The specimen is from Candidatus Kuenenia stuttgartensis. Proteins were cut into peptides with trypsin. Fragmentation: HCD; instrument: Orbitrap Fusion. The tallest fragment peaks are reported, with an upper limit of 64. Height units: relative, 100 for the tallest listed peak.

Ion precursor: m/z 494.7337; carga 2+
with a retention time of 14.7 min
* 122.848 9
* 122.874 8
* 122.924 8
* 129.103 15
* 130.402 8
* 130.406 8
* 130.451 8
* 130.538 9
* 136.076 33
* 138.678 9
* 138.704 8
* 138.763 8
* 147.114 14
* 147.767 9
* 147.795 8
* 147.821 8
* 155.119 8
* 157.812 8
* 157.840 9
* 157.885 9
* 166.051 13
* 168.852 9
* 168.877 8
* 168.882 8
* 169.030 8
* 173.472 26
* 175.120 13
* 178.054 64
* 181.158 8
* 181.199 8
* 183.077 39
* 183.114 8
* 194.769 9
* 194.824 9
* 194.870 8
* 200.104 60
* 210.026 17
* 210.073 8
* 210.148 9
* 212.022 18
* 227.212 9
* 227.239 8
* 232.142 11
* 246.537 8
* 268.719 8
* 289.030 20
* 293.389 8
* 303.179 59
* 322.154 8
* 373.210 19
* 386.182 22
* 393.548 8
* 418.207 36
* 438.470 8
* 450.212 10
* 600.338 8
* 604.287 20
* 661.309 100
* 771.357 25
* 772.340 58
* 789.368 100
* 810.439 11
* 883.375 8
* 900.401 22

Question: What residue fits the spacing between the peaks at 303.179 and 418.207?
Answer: The gap amounts to 115.028; the matching residue is aspartate (D) at residue mass 115.027.

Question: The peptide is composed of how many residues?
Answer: Residue count: 9.

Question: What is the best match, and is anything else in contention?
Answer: {"AQQGWDAGR": "99%"}

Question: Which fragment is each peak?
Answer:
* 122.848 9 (?)
* 122.874 8 (?)
* 122.924 8 (?)
* 129.103 15 (?)
* 130.402 8 (?)
* 130.406 8 (?)
* 130.451 8 (?)
* 130.538 9 (?)
* 136.076 33 (?)
* 138.678 9 (?)
* 138.704 8 (?)
* 138.763 8 (?)
* 147.114 14 (?)
* 147.767 9 (?)
* 147.795 8 (?)
* 147.821 8 (?)
* 155.119 8 (?)
* 157.812 8 (?)
* 157.840 9 (?)
* 157.885 9 (?)
* 166.051 13 (?)
* 168.852 9 (?)
* 168.877 8 (?)
* 168.882 8 (?)
* 169.030 8 (?)
* 173.472 26 (?)
* 175.120 13 (y1+)
* 178.054 64 (?)
* 181.158 8 (?)
* 181.199 8 (?)
* 183.077 39 (b2-NH3+)
* 183.114 8 (?)
* 194.769 9 (?)
* 194.824 9 (?)
* 194.870 8 (?)
* 200.104 60 (b2+)
* 210.026 17 (?)
* 210.073 8 (?)
* 210.148 9 (?)
* 212.022 18 (?)
* 227.212 9 (?)
* 227.239 8 (?)
* 232.142 11 (y2+)
* 246.537 8 (?)
* 268.719 8 (?)
* 289.030 20 (?)
* 293.389 8 (?)
* 303.179 59 (y3+)
* 322.154 8 (y6-H2O++)
* 373.210 19 (?)
* 386.182 22 (y7-H2O++)
* 393.548 8 (?)
* 418.207 36 (y4+)
* 438.470 8 (?)
* 450.212 10 (y8-H2O++)
* 600.338 8 (?)
* 604.287 20 (y5+)
* 661.309 100 (y6+)
* 771.357 25 (y7-H2O+)
* 772.340 58 (y7-NH3+)
* 789.368 100 (y7+)
* 810.439 11 (?)
* 883.375 8 (?)
* 900.401 22 (y8-NH3+)

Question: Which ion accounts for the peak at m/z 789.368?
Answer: The ion y7+ gives the peak at m/z 789.368; it corresponds to the last 7 residues (QGWDAGR), charge 1+.

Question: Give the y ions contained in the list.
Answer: y1, y2, y3, y4, y5, y6 and y7.

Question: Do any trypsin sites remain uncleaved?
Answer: Missed sites: 0.